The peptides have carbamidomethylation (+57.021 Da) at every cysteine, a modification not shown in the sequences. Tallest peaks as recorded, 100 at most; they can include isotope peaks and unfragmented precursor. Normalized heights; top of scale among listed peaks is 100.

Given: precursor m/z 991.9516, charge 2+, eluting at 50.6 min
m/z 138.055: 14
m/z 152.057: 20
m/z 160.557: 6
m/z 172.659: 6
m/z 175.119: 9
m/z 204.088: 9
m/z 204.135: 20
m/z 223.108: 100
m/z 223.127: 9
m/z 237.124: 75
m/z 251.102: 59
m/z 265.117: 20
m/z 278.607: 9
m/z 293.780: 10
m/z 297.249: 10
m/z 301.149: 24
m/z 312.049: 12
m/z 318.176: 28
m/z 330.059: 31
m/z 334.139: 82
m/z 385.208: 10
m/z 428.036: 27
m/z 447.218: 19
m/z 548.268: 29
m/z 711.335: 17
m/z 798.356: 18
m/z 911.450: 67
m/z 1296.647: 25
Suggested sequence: SYTYGDSGQLLSYTENGK (confidence 0.99)
Modified residues: none
Formula: C86H127N21O33
Calculated monoisotopic mass: 1981.8905 Da
Mass error: -0.9 ppm
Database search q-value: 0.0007
Stretches of unproven order: S1-Y2, T3-D6, S7-L10, G17-K18
Peak assignments: y2 at 204.135, a2 at 223.108, internal YT-CO at 237.124, b2 at 251.102, internal YT at 265.117, y3-NH3 at 301.149, y3 at 318.176, b3-H2O at 334.139, y4 at 447.218, y5 at 548.268, y6 at 711.335, y7 at 798.356, y8 at 911.450, y12 at 1296.647

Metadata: Sample conditions: organism: Bacillus sp. Proteins were subjected to digestion with trypsin.